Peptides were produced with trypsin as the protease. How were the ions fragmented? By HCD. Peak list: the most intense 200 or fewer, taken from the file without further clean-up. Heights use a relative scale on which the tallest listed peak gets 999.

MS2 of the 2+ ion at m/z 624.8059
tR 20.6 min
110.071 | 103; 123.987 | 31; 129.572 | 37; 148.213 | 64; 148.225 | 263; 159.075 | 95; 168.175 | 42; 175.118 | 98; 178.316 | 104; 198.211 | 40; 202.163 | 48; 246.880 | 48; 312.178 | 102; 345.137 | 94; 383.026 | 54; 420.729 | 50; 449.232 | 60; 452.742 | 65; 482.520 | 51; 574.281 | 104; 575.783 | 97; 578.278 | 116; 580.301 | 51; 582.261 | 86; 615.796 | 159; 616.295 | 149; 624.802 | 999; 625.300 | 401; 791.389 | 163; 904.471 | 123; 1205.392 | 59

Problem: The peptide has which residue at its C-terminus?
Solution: Arginine, symbol R.

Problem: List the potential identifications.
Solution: TGADLNVEHHR (0.99)

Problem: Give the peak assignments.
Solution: [(110.07, "H immonium"), (159.08, "b_2"), (175.12, "y_1"), (312.18, "y_2"), (345.14, "b_4"), (449.23, "y_3"), (452.74, "y_7 2+"), (574.28, "y_10 2+"), (578.28, "y_4"), (615.80, "p-H2O 2+"), (616.30, "p-H2O 2+ M+1"), (624.80, "p 2+"), (625.30, "p 2+ M+1"), (791.39, "y_6"), (904.47, "y_7")]